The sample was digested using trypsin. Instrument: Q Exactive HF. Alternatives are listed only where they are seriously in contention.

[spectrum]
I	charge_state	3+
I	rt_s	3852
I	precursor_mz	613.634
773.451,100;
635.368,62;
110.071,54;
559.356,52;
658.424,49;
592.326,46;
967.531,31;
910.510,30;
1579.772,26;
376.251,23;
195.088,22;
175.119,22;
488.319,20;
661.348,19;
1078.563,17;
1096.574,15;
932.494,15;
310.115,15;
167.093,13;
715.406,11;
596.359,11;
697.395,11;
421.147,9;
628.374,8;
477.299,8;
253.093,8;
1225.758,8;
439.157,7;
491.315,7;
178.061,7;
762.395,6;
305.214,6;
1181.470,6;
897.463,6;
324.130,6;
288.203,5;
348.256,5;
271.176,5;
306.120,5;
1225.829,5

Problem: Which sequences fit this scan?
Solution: [TMTpro]-ATDC[Trioxidation]EGHDVASLLR (0.90)

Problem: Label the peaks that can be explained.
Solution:
- 175.119: y1 +R
- 288.203: y2 +L
- 488.319: y4 +SL
- 559.356: y5 +A
- 658.424: y6 +V
- 773.451: y7 +D
- 910.510: y8 +H
- 967.531: y9 +G
- 1096.574: y10 +E
- 376.251: b1 +[TMTpro]-A
- 477.299: b2 +T
- 592.326: b3 +D
- 1181.470: b8
- 271.176: y2-NH3
- 1078.563: y10-H2O
- 348.256: a1
- 167.093: int(GH-CO)
- 195.088: int(GH)
- 253.093: int(HD)
- 306.120: int(EGH-H2O)
- 310.115: int(GHD)
- 324.130: int(EGH)
- 439.157: int(EGHD)
- 110.071: H immonium
- 305.214: whole tag

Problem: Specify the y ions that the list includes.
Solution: y1, y2, y4, y5, y6, y7, y8, y9 and y10.

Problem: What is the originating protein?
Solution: Hexokinase-1 (Hk1, P05708), residues 625 to 638.

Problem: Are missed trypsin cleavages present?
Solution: No missed cleavages.

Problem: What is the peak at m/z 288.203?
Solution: That's y2 at m/z 288.203, in other words the last 2 residues (LR), charge 1+.